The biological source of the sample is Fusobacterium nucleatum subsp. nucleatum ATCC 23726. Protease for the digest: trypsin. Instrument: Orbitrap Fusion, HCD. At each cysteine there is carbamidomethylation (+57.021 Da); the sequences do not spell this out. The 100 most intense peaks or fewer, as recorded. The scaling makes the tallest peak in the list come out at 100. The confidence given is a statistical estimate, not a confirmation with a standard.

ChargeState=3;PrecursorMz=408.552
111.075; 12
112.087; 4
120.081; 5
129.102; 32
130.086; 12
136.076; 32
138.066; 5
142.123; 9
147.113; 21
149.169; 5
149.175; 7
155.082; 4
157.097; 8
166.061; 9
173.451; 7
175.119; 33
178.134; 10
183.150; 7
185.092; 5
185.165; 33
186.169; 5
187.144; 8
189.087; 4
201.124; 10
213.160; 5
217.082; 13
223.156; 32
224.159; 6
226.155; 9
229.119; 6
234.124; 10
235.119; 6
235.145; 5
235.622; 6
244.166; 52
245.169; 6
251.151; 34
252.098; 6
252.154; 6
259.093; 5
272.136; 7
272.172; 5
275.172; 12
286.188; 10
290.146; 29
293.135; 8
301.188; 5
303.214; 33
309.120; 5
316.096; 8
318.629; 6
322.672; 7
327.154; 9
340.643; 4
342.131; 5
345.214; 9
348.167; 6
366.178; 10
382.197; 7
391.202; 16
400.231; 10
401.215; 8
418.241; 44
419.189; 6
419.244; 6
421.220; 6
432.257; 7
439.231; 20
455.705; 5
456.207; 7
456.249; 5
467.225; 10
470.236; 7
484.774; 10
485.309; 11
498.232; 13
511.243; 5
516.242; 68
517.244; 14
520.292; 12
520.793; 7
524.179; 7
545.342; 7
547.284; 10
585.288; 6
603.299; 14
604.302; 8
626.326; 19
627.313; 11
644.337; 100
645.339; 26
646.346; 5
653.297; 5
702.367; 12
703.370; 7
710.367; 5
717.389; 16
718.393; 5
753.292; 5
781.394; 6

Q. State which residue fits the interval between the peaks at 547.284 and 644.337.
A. Gap 97.053: proline (P), residue mass 97.053.

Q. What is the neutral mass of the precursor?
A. Neutral mass: 1222.634 Da; formula: (m/z − 1.00728) × 3.

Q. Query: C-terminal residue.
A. Lysine, K.

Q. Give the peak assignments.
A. 147.113 [y1], 303.214 [y2], 418.241 [y3], 547.284 [y4], 644.337 [y5], 322.672 [y5(2+)], 781.394 [y6], 391.202 [y6(2+)], 129.102 [y1-18], 130.086 [y1-17], 286.188 [y2-17], 400.231 [y3-18], 401.215 [y3-17], 626.326 [y5-18], 627.313 [y5-17], 382.197 [y6-18(2+)], 439.231 [y7-17(2+)], 187.144 [a2], 342.131 [internal PED], 366.178 [internal DLH], 467.225 [internal TDLH], 498.232 [internal PEDR], 112.087 [Imm-R-17], 419.244 [y3+i], 645.339 [y5+i], 646.346 [y5+2i]

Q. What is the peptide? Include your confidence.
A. ITDLHPEDRK (0.99)

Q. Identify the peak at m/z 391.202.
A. Assignment for m/z 391.202: y6(2+), i.e. the last 6 residues (HPEDRK), charge 2+.

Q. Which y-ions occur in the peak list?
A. y1, y2, y3, y4, y5 and y6.

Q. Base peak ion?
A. That's y5 at m/z 644.337, in other words the last 5 residues (PEDRK), charge 1+.

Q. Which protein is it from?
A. 4-hydroxy-3-methylbut-2-enyl diphosphate reductase (ispH, Q8RI52), residues 617 to 626.